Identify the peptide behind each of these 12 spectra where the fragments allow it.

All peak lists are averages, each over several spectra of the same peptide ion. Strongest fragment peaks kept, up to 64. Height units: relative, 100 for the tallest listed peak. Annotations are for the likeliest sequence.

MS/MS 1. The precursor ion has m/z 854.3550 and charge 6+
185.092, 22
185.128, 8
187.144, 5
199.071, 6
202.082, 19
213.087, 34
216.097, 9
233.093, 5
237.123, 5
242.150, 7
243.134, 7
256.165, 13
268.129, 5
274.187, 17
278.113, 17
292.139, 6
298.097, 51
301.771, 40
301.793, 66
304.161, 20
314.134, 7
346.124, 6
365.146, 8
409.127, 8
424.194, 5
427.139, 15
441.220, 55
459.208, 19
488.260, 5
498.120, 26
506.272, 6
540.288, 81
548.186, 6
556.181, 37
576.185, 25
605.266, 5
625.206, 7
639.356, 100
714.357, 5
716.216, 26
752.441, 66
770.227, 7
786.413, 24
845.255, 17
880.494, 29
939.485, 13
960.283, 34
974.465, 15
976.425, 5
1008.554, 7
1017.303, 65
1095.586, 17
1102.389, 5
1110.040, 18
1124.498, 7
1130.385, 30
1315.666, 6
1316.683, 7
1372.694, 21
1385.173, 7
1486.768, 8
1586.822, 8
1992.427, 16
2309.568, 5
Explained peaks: 304.161 = y2, 441.220 = y3, 540.288 = y4, 639.356 = y5, 752.441 = y6, 880.494 = y7, 1008.554 = y8, 1095.586 = y9, 1315.666 = y11, 1372.694 = y12, 1586.822 = y14, 939.485 = y17++, 1110.040 = y20++, 298.097 = b2, 427.139 = b3, 556.181 = b4, 716.216 = b5, 845.255 = b6, 960.283 = b7, 1017.303 = b8, 1130.385 = b9, 424.194 = y3-NH3, 409.127 = b3-H2O, 1102.389 = a9, 185.092 = int. SP, 213.087 = int. PD, 216.097 = int. SQ, 233.093 = int. MT, 242.150 = int. QI, 243.134 = int. LE, 278.113 = int. GGY, 292.139 = int. PGH, 314.134 = int. TPD, 365.146 = int. GGYS, 506.272 = int. PGHTL, 576.185 = int. YC[+57.0215]DH, 1316.683 = y11 isotope
Assignment: HC[+57.0215]EEC[+57.0215]EDGLEN[+0.9840]YC[+57.0215]DHMTGTYN[+0.9840]SPTPDEPGHTLGGYSQQIVVHER
Confidence: high, 90%
Cleavages seen: 21 of 43; Protein match: Aldehyde reductase YahK (yahK, P75691); Order taken from the database: H1-C2, E10-T24, P25-E27, P28-H30, T31-L32, G34-Y35, E43-R44

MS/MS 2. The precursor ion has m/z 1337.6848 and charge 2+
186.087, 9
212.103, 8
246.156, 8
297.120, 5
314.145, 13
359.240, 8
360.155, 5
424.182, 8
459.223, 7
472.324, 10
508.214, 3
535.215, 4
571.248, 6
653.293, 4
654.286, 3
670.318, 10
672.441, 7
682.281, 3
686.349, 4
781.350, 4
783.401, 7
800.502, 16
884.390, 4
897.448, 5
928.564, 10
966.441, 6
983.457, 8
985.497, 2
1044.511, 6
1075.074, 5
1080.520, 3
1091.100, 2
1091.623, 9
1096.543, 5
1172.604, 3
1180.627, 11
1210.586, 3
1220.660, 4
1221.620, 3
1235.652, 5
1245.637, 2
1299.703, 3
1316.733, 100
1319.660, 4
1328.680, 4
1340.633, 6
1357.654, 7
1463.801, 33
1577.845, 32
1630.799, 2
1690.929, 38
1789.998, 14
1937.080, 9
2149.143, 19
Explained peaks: 246.156 = y2, 359.240 = y3, 472.324 = y4, 672.441 = y6, 800.502 = y8, 928.564 = y9, 1091.623 = y10, 1316.733 = y12, 1463.801 = y13, 1577.845 = y14, 1690.929 = y15, 1789.998 = y16, 1937.080 = y17, 2149.143 = y19, 1075.074 = y19++, 186.087 = b2, 314.145 = b3, 1299.703 = y12-NH3, 1172.604 = y21-NH3++, 297.120 = b3-NH3, 508.214 = b5-H2O, 966.441 = b9-H2O, 1340.633 = b12-H2O, 1328.680 = precursor-H2O++, 360.155 = int. PDF, 459.223 = int. PDFV, 686.349 = int. PDFVLN
Assignment: GQQPN[+0.9840]PDFVLNFPQYQGASILLAR
Confidence: very high, 99%
Cleavages seen: 16 of 23; Protein match: 3-isopropylmalate dehydratase small subunit (leuD, P30126); Order taken from the database: G1-Q2, P4-N5, P6-D7, P13-Q14, G17-A18, S19-I20, A23-R24

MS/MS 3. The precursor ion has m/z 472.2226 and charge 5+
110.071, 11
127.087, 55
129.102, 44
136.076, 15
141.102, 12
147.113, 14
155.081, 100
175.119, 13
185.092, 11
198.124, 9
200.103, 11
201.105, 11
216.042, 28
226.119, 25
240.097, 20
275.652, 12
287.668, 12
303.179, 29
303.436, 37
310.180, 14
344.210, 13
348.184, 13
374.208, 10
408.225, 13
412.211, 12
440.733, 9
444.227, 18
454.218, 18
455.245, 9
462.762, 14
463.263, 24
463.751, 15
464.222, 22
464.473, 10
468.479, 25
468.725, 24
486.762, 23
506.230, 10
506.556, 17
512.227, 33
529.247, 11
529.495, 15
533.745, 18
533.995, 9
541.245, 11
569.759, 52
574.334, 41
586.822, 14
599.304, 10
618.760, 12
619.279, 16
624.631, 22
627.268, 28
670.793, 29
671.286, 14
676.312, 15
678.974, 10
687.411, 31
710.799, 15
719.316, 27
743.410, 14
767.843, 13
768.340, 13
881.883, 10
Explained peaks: 619.279 = y5, 676.312 = y6, 464.222 = y8++, 541.245 = y10++, 569.759 = y11++, 627.268 = y12++, 670.793 = y13++, 719.316 = y14++, 767.843 = y15++, 512.227 = y15+++, 881.883 = y17++, 678.974 = y20+++, 155.081 = b2, 226.119 = b3, 412.211 = b9++, 618.760 = y12-NH3++, 710.799 = y14-NH3++, 127.087 = a2, 198.124 = a3, 185.092 = int. PS, 110.071 = imm(H), 136.076 = imm(Y), 671.286 = y13++ isotope, 768.340 = y15++ isotope
Assignment: GPAPSGKPMPPSN[+0.9840]GGPNHGSHGRY
Confidence: very high, 99%
Cleavages seen: 13 of 23; Order taken from the database: G1-P2, S5-K7, P8-M9, G15-P16, N17-H18, S20-Y24

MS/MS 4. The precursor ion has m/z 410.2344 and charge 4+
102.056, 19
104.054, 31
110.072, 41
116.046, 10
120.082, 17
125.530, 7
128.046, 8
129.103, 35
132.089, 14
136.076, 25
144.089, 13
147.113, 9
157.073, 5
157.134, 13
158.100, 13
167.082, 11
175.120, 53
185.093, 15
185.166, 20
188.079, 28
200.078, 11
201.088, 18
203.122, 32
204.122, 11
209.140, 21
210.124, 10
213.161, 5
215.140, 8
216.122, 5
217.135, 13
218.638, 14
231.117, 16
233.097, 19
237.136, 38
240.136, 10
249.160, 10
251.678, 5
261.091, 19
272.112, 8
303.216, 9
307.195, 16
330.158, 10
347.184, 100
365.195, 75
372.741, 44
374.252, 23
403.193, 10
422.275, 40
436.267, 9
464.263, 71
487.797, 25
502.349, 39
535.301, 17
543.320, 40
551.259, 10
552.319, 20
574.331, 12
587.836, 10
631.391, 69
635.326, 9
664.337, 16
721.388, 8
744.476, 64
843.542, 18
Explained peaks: 175.120 = y1, 303.216 = y2, 374.252 = y3, 502.349 = y4, 251.678 = y4++, 631.391 = y5, 744.476 = y6, 372.741 = y6++, 843.542 = y7, 422.275 = y7++, 487.797 = y8++, 552.319 = y9++, 587.836 = y10++, 237.136 = b2, 365.195 = b3, 464.263 = b4, 535.301 = b5, 664.337 = b6, 307.195 = y5-H2O++, 347.184 = b3-H2O, 209.140 = a2, 436.267 = a4, 185.166 = int. VI-CO, 201.088 = int. AE, 203.122 = int. MV-CO, 213.161 = int. VI, 231.117 = int. MV, 233.097 = int. EM-CO, 261.091 = int. EM, 102.056 = imm(E), 104.054 = imm(M), 110.072 = imm(H), 204.122 = int. MV-CO isotope
Assignment: HVQVAEMVIEKAKR
Confidence: very high, 99%
Cleavages seen: 12 of 13; Protein match: Transcription termination factor Rho (rho, P0AG30); Order taken from the database: H1-V2

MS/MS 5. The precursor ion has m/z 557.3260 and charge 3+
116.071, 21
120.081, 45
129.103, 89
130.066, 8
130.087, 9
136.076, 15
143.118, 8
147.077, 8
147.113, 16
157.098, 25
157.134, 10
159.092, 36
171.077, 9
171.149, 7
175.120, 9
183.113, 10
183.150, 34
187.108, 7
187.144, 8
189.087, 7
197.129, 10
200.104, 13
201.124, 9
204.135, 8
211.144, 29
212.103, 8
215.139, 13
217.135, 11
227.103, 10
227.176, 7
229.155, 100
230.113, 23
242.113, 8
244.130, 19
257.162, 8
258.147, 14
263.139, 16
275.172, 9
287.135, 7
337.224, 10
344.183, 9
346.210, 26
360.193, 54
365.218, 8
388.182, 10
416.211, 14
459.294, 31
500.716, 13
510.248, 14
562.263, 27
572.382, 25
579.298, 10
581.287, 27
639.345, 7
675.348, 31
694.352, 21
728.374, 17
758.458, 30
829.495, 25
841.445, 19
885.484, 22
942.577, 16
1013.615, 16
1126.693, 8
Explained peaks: 147.113 = y1, 275.172 = y2, 346.210 = y3, 459.294 = y4, 572.382 = y5, 758.458 = y6, 829.495 = y7, 942.577 = y8, 1013.615 = y9, 1126.693 = y10, 157.098 = b2, 258.147 = b3, 416.211 = b5, 130.087 = y1-NH3, 257.162 = y2-H2O, 639.345 = b7-H2O, 129.103 = a2, 287.135 = int. SAQ, 388.182 = int. TSAQ, 159.092 = imm(W)
Assignment: GVTSAQIALAWLLAQK
Confidence: very high, 99%
Cleavages seen: 13 of 15; Order taken from the database: G1-V2, S4-A5

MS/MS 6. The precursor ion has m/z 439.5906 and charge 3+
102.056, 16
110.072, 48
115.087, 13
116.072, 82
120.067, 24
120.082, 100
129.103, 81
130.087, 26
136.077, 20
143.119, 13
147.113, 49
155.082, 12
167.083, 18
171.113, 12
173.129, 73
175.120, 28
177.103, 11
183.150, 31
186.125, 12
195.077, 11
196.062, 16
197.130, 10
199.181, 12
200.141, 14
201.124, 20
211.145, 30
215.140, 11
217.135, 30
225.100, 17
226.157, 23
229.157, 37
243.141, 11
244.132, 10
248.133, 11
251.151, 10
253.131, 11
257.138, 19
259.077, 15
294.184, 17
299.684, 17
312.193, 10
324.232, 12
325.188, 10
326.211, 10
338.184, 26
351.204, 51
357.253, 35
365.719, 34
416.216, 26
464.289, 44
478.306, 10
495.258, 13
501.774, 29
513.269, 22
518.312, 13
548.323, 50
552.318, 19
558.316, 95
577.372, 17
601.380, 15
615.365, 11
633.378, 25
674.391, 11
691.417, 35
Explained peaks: 147.113 = y1, 294.184 = y2, 351.204 = y3, 464.289 = y4, 577.372 = y5, 691.417 = y6, 186.125 = b2, 416.216 = b4, 513.269 = b5, 257.138 = b5++, 129.103 = y1-H2O, 130.087 = y1-NH3, 674.391 = y6-NH3, 495.258 = b5-H2O, 248.133 = b5-H2O++, 312.193 = int. TPI, 325.188 = int. PIN, 102.056 = imm(E), 120.082 = imm(F)
Assignment: GKETPINLLGFK
Confidence: very high, 99%
Cleavages seen: 9 of 11; Protein match: Deferrochelatase (efeB, P31545); Order taken from the database: G1-K2, E3-T4

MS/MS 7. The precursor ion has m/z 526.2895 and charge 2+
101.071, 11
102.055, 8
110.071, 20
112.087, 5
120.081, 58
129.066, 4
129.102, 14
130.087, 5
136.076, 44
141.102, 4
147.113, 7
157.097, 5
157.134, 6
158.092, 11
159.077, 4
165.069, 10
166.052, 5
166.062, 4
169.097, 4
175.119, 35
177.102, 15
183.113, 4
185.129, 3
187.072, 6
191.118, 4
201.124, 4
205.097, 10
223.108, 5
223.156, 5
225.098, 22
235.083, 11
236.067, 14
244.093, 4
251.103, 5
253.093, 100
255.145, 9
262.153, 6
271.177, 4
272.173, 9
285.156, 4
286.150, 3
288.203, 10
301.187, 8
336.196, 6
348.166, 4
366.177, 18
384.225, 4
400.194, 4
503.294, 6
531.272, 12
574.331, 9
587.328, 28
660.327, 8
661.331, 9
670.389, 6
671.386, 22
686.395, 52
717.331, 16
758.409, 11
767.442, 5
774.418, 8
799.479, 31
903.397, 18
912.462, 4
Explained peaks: 175.119 = y1, 288.203 = y2, 799.479 = y7, 253.093 = b2, 366.177 = b3, 158.092 = y1-NH3, 271.177 = y2-NH3, 235.083 = b2-H2O, 348.166 = b3-H2O, 225.098 = a2, 110.071 = imm(H), 112.087 = imm(R-NH3)
Assignment: HDLPGLMLR
Confidence: very high, 99%
Cleavages seen: 4 of 8; Protein match: Constitutive lysine decarboxylase (ldcC, P52095); Order taken from the database: H1-D2, P4-M7

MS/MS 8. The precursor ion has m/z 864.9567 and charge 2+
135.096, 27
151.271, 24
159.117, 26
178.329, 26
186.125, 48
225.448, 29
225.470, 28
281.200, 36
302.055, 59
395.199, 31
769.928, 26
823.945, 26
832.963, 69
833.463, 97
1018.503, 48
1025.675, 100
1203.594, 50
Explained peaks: 395.199 = y3, 1018.503 = y10, 1203.594 = y12, 186.125 = b2, 281.200 = b3-H2O, 832.963 = precursor-CH4SO++, 833.463 = precursor-CH4SO++ isotope
Assignment: GKLQVNAGGTATHVTM[+15.9949]K
Confidence: high, 90%
Cleavages seen: 4 of 16; Order taken from the database: G1-K2, L3-V5, N6-A7, G8-V14, T15-K17

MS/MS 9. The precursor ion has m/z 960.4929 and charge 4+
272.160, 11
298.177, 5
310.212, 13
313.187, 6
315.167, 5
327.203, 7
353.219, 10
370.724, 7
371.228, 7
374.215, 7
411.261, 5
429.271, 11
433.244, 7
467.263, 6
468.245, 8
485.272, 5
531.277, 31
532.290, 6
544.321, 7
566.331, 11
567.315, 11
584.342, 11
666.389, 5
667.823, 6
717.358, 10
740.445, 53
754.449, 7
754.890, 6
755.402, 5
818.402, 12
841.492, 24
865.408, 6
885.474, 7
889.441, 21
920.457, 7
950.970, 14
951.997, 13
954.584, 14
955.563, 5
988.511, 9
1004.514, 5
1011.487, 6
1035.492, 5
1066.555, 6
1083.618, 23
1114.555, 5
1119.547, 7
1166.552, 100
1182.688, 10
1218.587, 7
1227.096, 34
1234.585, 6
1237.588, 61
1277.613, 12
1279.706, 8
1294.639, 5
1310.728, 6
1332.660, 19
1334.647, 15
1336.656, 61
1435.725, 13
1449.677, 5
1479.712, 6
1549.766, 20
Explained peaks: 374.215 = y4, 544.321 = y6, 740.445 = y8, 370.724 = y8++, 841.492 = y9, 954.584 = y10, 1083.618 = y11, 1182.688 = y12, 1310.728 = y14, 433.244 = b4, 1066.555 = b9, 754.890 = b13++, 755.402 = y16-NH3++, 298.177 = int. TPV, 313.187 = int. AVAA, 411.261 = int. LTPV
Assignment: GYIVVDKYQNTNIEGIYAVGDN[+0.9840]TGAVELTPVAVAAGR
Confidence: low, 50%
Not ruled out: GYIVVDKYQNTN[+0.9840]IEGIYAVGDNTGAVELTPVAVAAGR [very low, 20%]; GYIVVDKYQN[+0.9840]TNIEGIYAVGDNTGAVELTPVAVAAGR [very low, 20%]
The site of the modification is ambiguous.
Protein match: Glutathione reductase (gor, P06715)

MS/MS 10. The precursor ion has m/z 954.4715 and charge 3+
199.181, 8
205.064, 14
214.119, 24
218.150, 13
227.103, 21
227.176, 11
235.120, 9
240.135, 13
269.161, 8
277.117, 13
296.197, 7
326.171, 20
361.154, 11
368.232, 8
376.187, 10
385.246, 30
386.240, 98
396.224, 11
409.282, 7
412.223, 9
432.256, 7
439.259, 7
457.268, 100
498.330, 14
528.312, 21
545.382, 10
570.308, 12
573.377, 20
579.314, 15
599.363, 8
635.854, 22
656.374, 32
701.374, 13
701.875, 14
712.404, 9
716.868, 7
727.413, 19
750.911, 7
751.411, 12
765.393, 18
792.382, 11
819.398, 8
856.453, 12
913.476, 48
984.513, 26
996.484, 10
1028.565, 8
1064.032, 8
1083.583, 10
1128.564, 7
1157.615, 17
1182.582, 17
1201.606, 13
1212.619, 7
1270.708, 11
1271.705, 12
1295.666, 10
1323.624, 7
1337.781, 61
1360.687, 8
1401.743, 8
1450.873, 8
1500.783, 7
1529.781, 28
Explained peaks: 996.484 = y9, 1182.582 = y11, 1295.666 = y12, 716.868 = y13++, 1529.781 = y14, 765.393 = y14++, 1064.032 = y19++, 1201.606 = y21++, 214.119 = b3, 361.154 = b4, 396.224 = b5-CH4SO
Assignment: GVGM[+15.9949]VFQSYALYPHLSVAENMSFGLK
Confidence: high, 90%
Cleavages seen: 9 of 25; Protein match: Maltose/maltodextrin import ATP-binding protein MalK (malK, P68187); Order taken from the database: G1-G3, F6-Q7, S8-Y12, S16-V17, A18-K26

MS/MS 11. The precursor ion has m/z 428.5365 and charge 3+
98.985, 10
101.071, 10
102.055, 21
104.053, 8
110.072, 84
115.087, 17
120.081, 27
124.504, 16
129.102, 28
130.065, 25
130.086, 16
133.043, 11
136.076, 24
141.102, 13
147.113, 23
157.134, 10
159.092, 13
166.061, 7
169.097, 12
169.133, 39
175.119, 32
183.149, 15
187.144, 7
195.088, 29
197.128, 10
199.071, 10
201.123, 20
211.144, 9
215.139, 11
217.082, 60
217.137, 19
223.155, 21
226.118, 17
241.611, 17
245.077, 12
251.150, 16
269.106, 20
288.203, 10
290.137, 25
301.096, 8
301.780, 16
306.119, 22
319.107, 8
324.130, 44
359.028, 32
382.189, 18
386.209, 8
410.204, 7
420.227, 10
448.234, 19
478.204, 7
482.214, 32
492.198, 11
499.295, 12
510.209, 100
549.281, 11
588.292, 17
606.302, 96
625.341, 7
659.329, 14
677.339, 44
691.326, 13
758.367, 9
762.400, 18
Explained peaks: 175.119 = y1, 288.203 = y2, 448.234 = y3, 549.281 = y4, 606.302 = y5, 677.339 = y6, 195.088 = b2, 324.130 = b3, 510.209 = b4, 588.292 = y5-H2O, 659.329 = y6-H2O, 306.119 = b3-H2O, 492.198 = b4-H2O, 482.214 = a4, 141.102 = int. PA-CO, 169.097 = int. PA, 226.118 = int. PAG, 301.096 = int. GTC[+57.0215]-H2O, 319.107 = int. GTC[+57.0215], 102.055 = imm(E), 110.072 = imm(H), 133.043 = imm(C(cam)), 159.092 = imm(W)
Assignment: HGEWPAGTC[+57.0215]IR
Confidence: very high, 99%
Cleavages seen: 9 of 10; Protein match: Molybdopterin molybdenumtransferase (moeA, P12281); Order taken from the database: H1-G2

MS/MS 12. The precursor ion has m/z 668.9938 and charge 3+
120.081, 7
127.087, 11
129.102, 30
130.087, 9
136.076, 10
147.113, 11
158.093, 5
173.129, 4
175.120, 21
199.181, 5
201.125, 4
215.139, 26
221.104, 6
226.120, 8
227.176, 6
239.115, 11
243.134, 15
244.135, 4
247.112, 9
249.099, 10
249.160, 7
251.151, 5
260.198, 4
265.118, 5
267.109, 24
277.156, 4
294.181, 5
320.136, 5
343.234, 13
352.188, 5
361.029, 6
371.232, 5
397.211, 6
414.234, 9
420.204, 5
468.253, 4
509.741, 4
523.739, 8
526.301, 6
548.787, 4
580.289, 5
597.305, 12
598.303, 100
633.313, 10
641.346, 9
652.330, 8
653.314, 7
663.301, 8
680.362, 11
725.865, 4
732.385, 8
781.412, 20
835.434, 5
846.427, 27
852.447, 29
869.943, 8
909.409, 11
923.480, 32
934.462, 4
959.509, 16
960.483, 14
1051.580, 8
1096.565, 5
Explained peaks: 175.120 = y1, 420.204 = y3, 633.313 = y5, 732.385 = y6, 846.427 = y7, 959.509 = y8, 1096.565 = y9, 548.787 = y9++, 869.943 = y16++, 934.462 = y17++, 267.109 = b2, 909.409 = b9, 523.739 = b10++, 580.289 = b11++, 158.093 = y1-NH3, 249.099 = b2-H2O, 320.136 = b3-H2O, 239.115 = a2
Assignment: HEASIEGGQHLNVNVMNR
Confidence: very high, 99%
Cleavages seen: 9 of 17; Protein match: Formate acetyltransferase 1 (pflB, P09373); Order taken from the database: A3-Q9, N14-V15, M16-N17

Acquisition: The biological source of the sample is Escherichia coli. Fragment ions were generated by HCD.